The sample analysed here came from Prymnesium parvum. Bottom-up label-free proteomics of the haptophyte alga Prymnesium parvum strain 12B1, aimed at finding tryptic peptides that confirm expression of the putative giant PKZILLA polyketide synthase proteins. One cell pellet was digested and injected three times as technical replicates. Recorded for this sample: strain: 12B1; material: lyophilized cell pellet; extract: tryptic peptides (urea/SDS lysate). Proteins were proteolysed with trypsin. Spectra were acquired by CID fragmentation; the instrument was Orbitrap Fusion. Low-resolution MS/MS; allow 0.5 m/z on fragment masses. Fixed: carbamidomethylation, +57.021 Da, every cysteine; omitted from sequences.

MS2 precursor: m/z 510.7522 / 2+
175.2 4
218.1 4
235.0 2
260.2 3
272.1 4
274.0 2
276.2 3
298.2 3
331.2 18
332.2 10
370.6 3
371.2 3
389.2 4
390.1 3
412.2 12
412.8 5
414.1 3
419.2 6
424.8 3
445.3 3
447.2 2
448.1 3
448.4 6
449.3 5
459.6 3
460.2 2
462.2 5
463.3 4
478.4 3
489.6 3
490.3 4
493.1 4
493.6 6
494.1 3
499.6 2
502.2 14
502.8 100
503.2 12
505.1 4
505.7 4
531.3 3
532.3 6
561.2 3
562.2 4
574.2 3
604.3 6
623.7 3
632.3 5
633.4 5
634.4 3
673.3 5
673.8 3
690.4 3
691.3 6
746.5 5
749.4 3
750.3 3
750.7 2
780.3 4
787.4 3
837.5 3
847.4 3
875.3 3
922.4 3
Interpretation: VGDSMSIPSK
Match confidence: strong
Molecular formula: C42H73N11O16S | Precursor error: -5.8 ppm | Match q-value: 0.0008 | Protein's organism: Prymnesium parvum | Precursor neutral mass: 1019.490 Da | Residues whose order the peaks leave open: V1-D3, S4-M5, S6-I7, S9-K10
Annotated peaks: 331.2 is y3, 531.3 is y5, 749.4 is y7, 272.1 is b3, 490.3 is b5, 690.4 is b7, 787.4 is b8, 847.4 is y8-NH3